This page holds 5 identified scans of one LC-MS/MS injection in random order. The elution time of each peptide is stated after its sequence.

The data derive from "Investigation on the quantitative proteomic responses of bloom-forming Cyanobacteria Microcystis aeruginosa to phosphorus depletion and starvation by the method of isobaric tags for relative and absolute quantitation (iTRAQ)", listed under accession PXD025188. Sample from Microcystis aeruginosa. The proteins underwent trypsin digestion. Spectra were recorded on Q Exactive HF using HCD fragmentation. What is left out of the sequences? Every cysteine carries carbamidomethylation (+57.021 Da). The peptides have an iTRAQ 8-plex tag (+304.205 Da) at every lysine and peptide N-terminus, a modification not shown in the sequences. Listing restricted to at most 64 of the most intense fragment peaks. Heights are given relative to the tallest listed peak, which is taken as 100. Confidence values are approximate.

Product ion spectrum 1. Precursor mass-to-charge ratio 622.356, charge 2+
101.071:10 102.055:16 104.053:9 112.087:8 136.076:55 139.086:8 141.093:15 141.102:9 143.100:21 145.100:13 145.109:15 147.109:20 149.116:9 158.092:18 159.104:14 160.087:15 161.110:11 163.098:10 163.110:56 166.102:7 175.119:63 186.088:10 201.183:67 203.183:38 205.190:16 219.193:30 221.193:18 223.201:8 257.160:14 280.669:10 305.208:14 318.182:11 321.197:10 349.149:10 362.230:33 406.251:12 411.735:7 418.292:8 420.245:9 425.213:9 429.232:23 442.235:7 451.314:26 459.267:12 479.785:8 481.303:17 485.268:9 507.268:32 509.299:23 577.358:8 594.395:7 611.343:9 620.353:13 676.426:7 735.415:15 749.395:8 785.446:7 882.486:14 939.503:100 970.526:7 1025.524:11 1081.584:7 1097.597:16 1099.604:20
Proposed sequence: GFLYGQVR, 95%
Peak annotations:
101.071 10 Imm-Q
102.055 16 ?
104.053 9 ?
112.087 8 Imm-R-NH3
136.076 55 Imm-Y
139.086 8 ?
141.093 15 ?
141.102 9 ?
143.100 21 ?
145.100 13 ?
145.109 15 ?
147.109 20 ?
149.116 9 ?
158.092 18 y1-NH3
159.104 14 ?
160.087 15 ?
161.110 11 ?
163.098 10 ?
163.110 56 ?
166.102 7 ?
175.119 63 y1
186.088 10 ?
201.183 67 ?
203.183 38 ?
205.190 16 ?
219.193 30 ?
221.193 18 ?
223.201 8 ?
257.160 14 y2-NH3
280.669 10 ?
305.208 14 ?
318.182 11 ?
321.197 10 ?
349.149 10 internal YGQ
362.230 33 b1
406.251 12 ?
411.735 7 ?
418.292 8 ?
420.245 9 ?
425.213 9 ?
429.232 23 ?
442.235 7 y4-NH3
451.314 26 ?
459.267 12 y4
479.785 8 ?
481.303 17 a2
485.268 9 ?
507.268 32 ?
509.299 23 b2
577.358 8 ?
594.395 7 a3
611.343 9 ?
620.353 13 ?
676.426 7 ?
735.415 15 y6
749.395 8 ?
785.446 7 b4
882.486 14 y7
939.503 100 ?
970.526 7 b6
1025.524 11 ?
1081.584 7 ?
1097.597 16 ?
1099.604 20 ?
Retention time: 24.7 min

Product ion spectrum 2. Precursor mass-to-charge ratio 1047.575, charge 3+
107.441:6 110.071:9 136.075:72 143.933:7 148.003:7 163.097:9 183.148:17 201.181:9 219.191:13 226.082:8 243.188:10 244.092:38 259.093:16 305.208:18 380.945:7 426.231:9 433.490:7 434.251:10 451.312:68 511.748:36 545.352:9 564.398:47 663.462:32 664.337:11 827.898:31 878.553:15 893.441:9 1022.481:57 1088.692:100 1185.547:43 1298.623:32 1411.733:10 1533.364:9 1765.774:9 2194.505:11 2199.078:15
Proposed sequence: ETETQEYLINEVEGLPISQVLK, 99%
Peak annotations:
107.441 6 ?
110.071 9 ?
136.075 72 Imm-Y
143.933 7 ?
148.003 7 ?
163.097 9 ?
183.148 17 ?
201.181 9 ?
219.191 13 ?
226.082 8 ?
243.188 10 ?
244.092 38 internal NE
259.093 16 ?
305.208 18 intact tag
380.945 7 ?
426.231 9 internal PISQ
433.490 7 ?
434.251 10 b1
451.312 68 y1
511.748 36 ?
545.352 9 ?
564.398 47 y2
663.462 32 y3
664.337 11 b3
827.898 31 ?
878.553 15 y5
893.441 9 b5
1022.481 57 b6
1088.692 100 y7
1185.547 43 b7
1298.623 32 b8
1411.733 10 ?
1533.364 9 ?
1765.774 9 ?
2194.505 11 ?
2199.078 15 ?
Retention time: 48.9 min

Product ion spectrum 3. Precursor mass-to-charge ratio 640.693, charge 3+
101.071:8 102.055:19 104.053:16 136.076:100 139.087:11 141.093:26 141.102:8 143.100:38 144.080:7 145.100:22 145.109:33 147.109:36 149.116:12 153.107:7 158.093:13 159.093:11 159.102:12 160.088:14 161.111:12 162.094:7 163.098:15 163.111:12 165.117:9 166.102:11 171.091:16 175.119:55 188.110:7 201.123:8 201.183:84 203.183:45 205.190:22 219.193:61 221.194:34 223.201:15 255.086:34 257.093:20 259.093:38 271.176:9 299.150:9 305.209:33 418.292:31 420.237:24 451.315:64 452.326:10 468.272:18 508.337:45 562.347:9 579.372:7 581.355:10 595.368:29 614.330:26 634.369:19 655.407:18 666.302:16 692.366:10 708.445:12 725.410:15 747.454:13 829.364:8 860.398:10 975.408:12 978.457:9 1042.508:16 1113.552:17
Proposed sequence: YLGSMEGAVLSGK, 99%
Peak annotations:
101.071 8 ?
102.055 19 Imm-E
104.053 16 Imm-M
136.076 100 Imm-Y
139.087 11 ?
141.093 26 ?
141.102 8 ?
143.100 38 ?
144.080 7 ?
145.100 22 ?
145.109 33 ?
147.109 36 ?
149.116 12 ?
153.107 7 ?
158.093 13 ?
159.093 11 ?
159.102 12 ?
160.088 14 ?
161.111 12 ?
162.094 7 ?
163.098 15 ?
163.111 12 ?
165.117 9 ?
166.102 11 ?
171.091 16 ?
175.119 55 ?
188.110 7 ?
201.123 8 ?
201.183 84 ?
203.183 45 ?
205.190 22 ?
219.193 61 ?
221.194 34 ?
223.201 15 ?
255.086 34 ?
257.093 20 ?
259.093 38 ?
271.176 9 ?
299.150 9 ?
305.209 33 intact tag
418.292 31 ?
420.237 24 ?
451.315 64 y1
452.326 10 ?
468.272 18 b1
508.337 45 y2
562.347 9 ?
579.372 7 ?
581.355 10 b2
595.368 29 y3
614.330 26 ?
634.369 19 ?
655.407 18 ?
666.302 16 ?
692.366 10 ?
708.445 12 y4
725.410 15 b4
747.454 13 ?
829.364 8 ?
860.398 10 ?
975.408 12 ?
978.457 9 ?
1042.508 16 b7
1113.552 17 b8
Retention time: 36.1 min

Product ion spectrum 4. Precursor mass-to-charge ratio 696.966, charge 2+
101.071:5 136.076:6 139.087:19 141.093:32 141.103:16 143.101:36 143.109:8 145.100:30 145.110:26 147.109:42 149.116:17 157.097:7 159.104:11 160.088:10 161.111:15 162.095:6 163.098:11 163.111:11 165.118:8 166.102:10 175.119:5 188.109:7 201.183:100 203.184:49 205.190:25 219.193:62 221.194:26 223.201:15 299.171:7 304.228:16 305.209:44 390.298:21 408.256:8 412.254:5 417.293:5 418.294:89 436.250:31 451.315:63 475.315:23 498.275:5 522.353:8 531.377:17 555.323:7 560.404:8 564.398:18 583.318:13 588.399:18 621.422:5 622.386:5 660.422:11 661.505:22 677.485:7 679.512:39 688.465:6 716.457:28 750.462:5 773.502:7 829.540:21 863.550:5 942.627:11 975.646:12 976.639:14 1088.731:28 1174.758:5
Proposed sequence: LGLQLLK, 90%
Peak annotations:
101.071 5 Imm-Q
136.076 6 ?
139.087 19 ?
141.093 32 ?
141.103 16 ?
143.101 36 ?
143.109 8 ?
145.100 30 ?
145.110 26 ?
147.109 42 ?
149.116 17 ?
157.097 7 ?
159.104 11 ?
160.088 10 ?
161.111 15 ?
162.095 6 ?
163.098 11 ?
163.111 11 ?
165.118 8 ?
166.102 10 ?
175.119 5 ?
188.109 7 ?
201.183 100 ?
203.184 49 ?
205.190 25 ?
219.193 62 ?
221.194 26 ?
223.201 15 ?
299.171 7 internal GLQ
304.228 16 ?
305.209 44 intact tag
390.298 21 a1
408.256 8 ?
412.254 5 internal GLQL
417.293 5 ?
418.294 89 b1
436.250 31 ?
451.315 63 y1
475.315 23 b2
498.275 5 ?
522.353 8 ?
531.377 17 ?
555.323 7 ?
560.404 8 a3
564.398 18 y2
583.318 13 ?
588.399 18 b3
621.422 5 ?
622.386 5 ?
660.422 11 ?
661.505 22 ?
677.485 7 y3
679.512 39 ?
688.465 6 a4
716.457 28 b4
750.462 5 ?
773.502 7 ?
829.540 21 b5
863.550 5 ?
942.627 11 b6
975.646 12 y6
976.639 14 ?
1088.731 28 ?
1174.758 5 ?
Retention time: 32.2 min

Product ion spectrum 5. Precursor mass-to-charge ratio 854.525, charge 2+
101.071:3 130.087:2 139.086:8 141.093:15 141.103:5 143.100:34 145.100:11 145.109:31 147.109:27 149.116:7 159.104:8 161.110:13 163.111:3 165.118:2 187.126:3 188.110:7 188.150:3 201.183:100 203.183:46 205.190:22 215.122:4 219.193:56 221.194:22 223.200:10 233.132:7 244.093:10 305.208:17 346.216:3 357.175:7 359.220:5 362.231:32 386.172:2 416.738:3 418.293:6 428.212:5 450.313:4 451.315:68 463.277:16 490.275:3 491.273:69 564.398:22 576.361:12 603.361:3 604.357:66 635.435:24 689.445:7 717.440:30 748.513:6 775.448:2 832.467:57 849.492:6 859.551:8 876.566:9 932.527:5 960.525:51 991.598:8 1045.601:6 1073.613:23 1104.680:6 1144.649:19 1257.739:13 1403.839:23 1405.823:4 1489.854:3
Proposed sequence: GELIDQIALK, 99%
Peak annotations:
101.071 3 Imm-Q
130.087 2 ?
139.086 8 ?
141.093 15 ?
141.103 5 ?
143.100 34 ?
145.100 11 ?
145.109 31 ?
147.109 27 ?
149.116 7 ?
159.104 8 ?
161.110 13 ?
163.111 3 ?
165.118 2 ?
187.126 3 ?
188.110 7 ?
188.150 3 ?
201.183 100 ?
203.183 46 ?
205.190 22 ?
215.122 4 ?
219.193 56 ?
221.194 22 ?
223.200 10 ?
233.132 7 ?
244.093 10 internal DQ
305.208 17 intact tag
346.216 3 ?
357.175 7 internal IDQ
359.220 5 ?
362.231 32 b1
386.172 2 ?
416.738 3 ?
418.293 6 ?
428.212 5 internal DQIA
450.313 4 ?
451.315 68 y1
463.277 16 a2
490.275 3 ?
491.273 69 b2
564.398 22 y2
576.361 12 a3
603.361 3 ?
604.357 66 b3
635.435 24 y3
689.445 7 a4
717.440 30 b4
748.513 6 y4
775.448 2 ?
832.467 57 b5
849.492 6 ?
859.551 8 y5-NH3
876.566 9 y5
932.527 5 a6
960.525 51 b6
991.598 8 y6
1045.601 6 ?
1073.613 23 b7
1104.680 6 y7
1144.649 19 b8
1257.739 13 b9
1403.839 23 ?
1405.823 4 ?
1489.854 3 ?
Retention time: 35.5 min